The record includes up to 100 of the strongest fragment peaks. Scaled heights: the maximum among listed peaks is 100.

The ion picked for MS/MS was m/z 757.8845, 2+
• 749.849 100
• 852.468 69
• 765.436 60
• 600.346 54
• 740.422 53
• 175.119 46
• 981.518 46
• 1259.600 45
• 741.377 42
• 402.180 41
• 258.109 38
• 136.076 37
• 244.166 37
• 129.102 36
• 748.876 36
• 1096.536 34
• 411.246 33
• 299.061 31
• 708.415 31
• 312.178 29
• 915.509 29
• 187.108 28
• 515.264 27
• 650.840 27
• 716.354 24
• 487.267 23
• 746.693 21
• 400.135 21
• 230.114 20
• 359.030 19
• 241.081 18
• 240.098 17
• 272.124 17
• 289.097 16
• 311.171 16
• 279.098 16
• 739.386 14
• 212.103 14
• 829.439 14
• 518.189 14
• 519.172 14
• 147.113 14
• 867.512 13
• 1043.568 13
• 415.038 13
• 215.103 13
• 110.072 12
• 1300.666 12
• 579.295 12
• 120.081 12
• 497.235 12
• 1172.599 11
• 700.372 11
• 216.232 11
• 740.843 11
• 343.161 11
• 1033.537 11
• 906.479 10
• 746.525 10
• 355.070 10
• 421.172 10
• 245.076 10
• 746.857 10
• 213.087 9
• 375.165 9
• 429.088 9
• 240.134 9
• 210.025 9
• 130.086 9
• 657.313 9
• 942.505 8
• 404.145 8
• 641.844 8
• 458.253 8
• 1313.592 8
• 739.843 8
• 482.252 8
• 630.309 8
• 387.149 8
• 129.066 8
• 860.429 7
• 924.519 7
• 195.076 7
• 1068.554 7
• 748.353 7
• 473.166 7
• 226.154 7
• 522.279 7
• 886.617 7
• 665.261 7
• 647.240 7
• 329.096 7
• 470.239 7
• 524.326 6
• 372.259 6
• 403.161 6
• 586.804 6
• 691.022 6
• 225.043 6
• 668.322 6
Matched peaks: {"y1-H2O": 129.102, "prec-H2O 2+": 748.876, "a2": 187.108, "y11 2+": 650.840, "y5": 716.354, "b3": 272.124, "y6": 829.439, "y1": 147.113, "y8": 1043.568, "b2": 215.103, "imm(H)": 110.072, "y11": 1300.666, "y4": 579.295, "y9": 1172.599, "y12 2+": 700.372, "b4": 343.161, "y1-NH3": 130.086, "y7": 942.505, "y11-H2O 2+": 641.844, "y7-H2O": 924.519, "y8 2+": 522.279, "y9 2+": 586.804, "b7-H2O": 668.322}
Match: DVGAETLLHSC(+57.02)K(+57.02)K
How sure: favoured, 65%
Other possibilities: DVGAETLLH(+57.02)SC(+57.02)KK (outside chance, 10%); something unlisted (outside chance, 25%)
The doubt is over which residue is modified.

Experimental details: Organism of origin: Mus musculus. Sample details: strain: C57BL/6; material: jejunum enterocytes. The peptides come from proteins digested with trypsin. Ions fragmented via HCD.